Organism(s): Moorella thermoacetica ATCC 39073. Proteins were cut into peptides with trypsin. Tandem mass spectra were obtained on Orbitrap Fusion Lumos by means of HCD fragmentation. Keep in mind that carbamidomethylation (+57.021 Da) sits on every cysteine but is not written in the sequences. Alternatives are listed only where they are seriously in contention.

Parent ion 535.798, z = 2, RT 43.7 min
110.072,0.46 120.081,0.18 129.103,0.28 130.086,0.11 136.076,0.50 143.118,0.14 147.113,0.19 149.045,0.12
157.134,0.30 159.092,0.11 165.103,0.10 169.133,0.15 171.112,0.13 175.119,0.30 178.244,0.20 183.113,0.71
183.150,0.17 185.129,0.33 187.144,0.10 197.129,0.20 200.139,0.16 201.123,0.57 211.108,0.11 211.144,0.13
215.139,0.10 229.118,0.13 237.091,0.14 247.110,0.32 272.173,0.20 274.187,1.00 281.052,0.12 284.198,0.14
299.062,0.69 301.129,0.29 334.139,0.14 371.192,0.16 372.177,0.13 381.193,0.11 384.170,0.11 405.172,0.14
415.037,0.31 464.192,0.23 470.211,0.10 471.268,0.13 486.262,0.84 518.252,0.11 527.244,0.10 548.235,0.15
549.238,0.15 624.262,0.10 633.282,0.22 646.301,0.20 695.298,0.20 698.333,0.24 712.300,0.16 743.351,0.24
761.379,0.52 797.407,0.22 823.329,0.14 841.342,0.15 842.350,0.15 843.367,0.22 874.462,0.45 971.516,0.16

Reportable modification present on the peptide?
No, none.

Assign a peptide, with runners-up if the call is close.
VPLKEDDVR
Probability correct: 99%

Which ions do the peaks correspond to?
175.119: y1 | 274.187: y2 | 633.282: y5 | 761.379: y6 | 381.193: y6^2 | 874.462: y7 | 971.516: y8 | 486.262: y8^2 | 197.129: b2 | 797.407: b7 | 211.144: b4-NH3^2 | 169.133: a2 | 698.333: internal-PLKEDD

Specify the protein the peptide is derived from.
5-oxoprolinase (ATP-hydrolyzing) (Moth_1967, Q2RH24), residues 130 to 138; the same sequence is also encoded elsewhere (other genes: 1).

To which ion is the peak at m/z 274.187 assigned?
Identity of m/z 274.187: y2 - the last 2 residues (VR), charge 1+.